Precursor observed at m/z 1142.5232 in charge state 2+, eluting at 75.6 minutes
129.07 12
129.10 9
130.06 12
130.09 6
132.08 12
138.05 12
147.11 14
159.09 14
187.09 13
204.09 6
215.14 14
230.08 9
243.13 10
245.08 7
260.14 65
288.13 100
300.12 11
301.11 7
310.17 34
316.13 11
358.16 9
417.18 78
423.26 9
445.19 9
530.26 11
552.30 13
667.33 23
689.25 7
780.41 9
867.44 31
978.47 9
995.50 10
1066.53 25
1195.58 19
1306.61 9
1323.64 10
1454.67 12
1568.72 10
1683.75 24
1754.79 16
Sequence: TWELAN(deam)NMQEAQSIDEIYK (0.95); or TWELANN(deam)MQEAQSIDEIYK (0.05)
Modifications: deamidation on N6
Formula: C99H150N24O36S
Monoisotopic mass: 2283.0365 Da
Intensity explained: 88%
Source protein: COP9 signalosome complex subunit 5 (Cops5, O35864)
Location: 12-30
Organism: Mus musculus
Residues the ladder does not order: T1-W2
Identified fragments for the leading candidate: 129.10: y_1-H2O+, 130.09: y_1-NH3+, 147.11: y_1+, 159.09: imm(W), 215.14: internal EL-CO, 230.08: internal N(deam)N, 243.13: internal EL, 245.08: internal DE, 260.14: a_2+, 288.13: b_2+, 301.11: internal AN(deam)N, 310.17: y_2+, 316.13: internal WE, 358.16: internal IDE, 417.18: b_3+, 423.26: y_3+, 445.19: internal SIDE, 530.26: b_4+, 552.30: y_4+, 667.33: y_5+, 780.41: y_6+, 867.44: y_7+, 978.47: y_8-NH3+, 995.50: y_8+, 1066.53: y_9+, 1195.58: y_10+, 1306.61: y_11-NH3+, 1323.64: y_11+, 1454.67: y_12+, 1568.72: y_13+, 1683.75: y_14+, 1754.79: y_15+

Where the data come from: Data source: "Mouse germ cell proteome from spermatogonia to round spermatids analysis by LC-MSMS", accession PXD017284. The sample under study is from Mus musculus. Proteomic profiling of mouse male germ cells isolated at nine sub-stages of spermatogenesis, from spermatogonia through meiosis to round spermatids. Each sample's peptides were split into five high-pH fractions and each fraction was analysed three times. Sample conditions: material: male germ cells; fraction: fraction 1. Digestion protease: trypsin. The peptide ions were fragmented by HCD; the mass spectrometer was Q Exactive HF.